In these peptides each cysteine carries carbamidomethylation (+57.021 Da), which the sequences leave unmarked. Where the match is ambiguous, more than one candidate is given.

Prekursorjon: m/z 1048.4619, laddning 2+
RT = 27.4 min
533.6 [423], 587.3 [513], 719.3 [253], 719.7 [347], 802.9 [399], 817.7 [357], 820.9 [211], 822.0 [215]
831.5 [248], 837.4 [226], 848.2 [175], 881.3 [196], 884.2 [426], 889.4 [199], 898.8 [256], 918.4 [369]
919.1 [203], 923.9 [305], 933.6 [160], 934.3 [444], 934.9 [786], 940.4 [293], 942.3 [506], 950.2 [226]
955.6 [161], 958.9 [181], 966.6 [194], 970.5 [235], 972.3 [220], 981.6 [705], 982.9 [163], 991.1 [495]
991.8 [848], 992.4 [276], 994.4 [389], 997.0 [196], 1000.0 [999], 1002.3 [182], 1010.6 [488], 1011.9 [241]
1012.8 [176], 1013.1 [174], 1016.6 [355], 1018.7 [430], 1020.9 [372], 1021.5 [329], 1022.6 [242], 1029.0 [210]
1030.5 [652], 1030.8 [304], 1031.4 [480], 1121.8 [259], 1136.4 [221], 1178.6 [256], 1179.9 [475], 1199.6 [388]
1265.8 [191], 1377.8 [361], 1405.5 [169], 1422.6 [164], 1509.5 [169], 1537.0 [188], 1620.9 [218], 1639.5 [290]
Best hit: ISEKESEDGCLEGEGATER
Reliability: very high, 99%
Molecular formula: C82H134N24O38S | Monoisotopic mass: 2094.9012 Da | Precursor error: +3.9 ppm | Intensity explained: 17% | Bonds covered: 8 of 18 | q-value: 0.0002
Interpreted peaks: b5 = 587.3; y7 = 719.7; y8-17 = 831.5; y8 = 848.2; y16^2+ = 884.2; b8 = 918.4; y10 = 1121.8; y11 = 1178.6; b12 = 1377.8; y13 = 1422.6; y14 = 1509.5; b15 = 1620.9

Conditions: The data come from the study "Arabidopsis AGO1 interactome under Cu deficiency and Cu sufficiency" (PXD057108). Derived from Arabidopsis thaliana. Sample details: strain: Col-0; material: seedlings; time: 12 days growth; extract: Strep-Tactin affinity purification of TST-AGO1 complexes. Digestion of the proteins employed trypsin. The instrument in this experiment was Orbitrap Fusion; ions were fragmented by CID. The fragment scans are low resolution (about ±0.5 m/z).